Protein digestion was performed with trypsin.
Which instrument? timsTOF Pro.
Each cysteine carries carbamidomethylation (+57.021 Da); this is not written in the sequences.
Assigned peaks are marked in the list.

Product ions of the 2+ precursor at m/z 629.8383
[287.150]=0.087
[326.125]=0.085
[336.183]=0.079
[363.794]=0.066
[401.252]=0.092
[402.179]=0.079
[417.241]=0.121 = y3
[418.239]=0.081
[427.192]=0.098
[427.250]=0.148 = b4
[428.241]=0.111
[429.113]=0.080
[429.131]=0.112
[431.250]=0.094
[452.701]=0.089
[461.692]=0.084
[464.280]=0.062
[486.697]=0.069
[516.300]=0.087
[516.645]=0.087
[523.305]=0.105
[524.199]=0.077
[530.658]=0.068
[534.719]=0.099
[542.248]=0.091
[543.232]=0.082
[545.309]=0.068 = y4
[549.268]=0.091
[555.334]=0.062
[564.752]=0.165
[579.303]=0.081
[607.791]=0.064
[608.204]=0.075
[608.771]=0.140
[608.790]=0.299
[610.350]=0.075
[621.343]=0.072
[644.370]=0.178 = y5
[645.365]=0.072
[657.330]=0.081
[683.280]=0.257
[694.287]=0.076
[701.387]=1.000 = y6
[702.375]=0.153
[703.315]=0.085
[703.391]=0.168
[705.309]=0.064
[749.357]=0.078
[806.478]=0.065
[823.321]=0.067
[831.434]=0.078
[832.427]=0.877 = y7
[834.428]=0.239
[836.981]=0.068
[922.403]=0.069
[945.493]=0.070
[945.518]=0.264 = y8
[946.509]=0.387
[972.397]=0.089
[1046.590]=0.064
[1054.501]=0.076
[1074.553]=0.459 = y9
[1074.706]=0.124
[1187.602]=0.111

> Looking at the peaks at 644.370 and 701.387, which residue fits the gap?
Here the gap is 57.017, a match for glycine (G) with its residue mass of 57.021.

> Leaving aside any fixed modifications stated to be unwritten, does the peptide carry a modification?
No, none.

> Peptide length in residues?
It has 11 residues.

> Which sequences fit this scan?
ALELMGVQLER
Reliability: very strong, 99%

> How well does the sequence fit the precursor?
Compared with the calculated m/z (629.8448), the error amounts to -10.4 ppm.

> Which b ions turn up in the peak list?
b4.

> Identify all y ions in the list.
y3, y4, y5, y6, y7, y8 and y9.

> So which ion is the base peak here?
For m/z 701.387, the assignment is y6: the last 6 residues (GVQLER), charge 1+.